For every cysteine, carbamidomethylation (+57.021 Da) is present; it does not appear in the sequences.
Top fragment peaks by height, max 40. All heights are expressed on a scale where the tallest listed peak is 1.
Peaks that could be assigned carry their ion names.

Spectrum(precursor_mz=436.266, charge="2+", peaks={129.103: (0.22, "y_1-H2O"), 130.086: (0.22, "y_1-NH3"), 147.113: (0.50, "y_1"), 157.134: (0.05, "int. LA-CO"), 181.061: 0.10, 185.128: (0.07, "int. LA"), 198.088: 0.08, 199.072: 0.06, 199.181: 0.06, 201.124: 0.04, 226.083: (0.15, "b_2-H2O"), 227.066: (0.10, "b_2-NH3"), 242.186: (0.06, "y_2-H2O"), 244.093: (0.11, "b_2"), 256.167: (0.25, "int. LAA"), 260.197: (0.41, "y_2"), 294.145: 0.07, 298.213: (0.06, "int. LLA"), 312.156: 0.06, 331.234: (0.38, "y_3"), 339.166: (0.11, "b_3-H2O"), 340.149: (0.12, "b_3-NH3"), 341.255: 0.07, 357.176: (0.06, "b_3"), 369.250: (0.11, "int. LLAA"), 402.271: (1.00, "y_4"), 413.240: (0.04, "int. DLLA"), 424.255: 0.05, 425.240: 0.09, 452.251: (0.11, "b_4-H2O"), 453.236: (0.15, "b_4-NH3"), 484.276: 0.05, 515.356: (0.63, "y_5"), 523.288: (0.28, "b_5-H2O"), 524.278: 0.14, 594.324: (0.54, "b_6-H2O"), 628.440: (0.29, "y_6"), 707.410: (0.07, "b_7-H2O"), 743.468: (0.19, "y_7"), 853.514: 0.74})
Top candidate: QDLLAALK - confident, 99%
Modifications: none | Molecular formula: C39H70N10O12 | Monoisotopic mass: 870.5175 Da | Intensity explained: 80% | Bonds covered: 7 of 7 | Order taken from the database: none

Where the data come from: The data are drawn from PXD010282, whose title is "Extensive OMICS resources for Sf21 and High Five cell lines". The study covers Spodoptera frugiperda and Trichoplusia ni. Enzymatic digestion was performed using trypsin. Peaks come from MaxQuant's processed lists, in which most multiply charged fragments are given as 1+.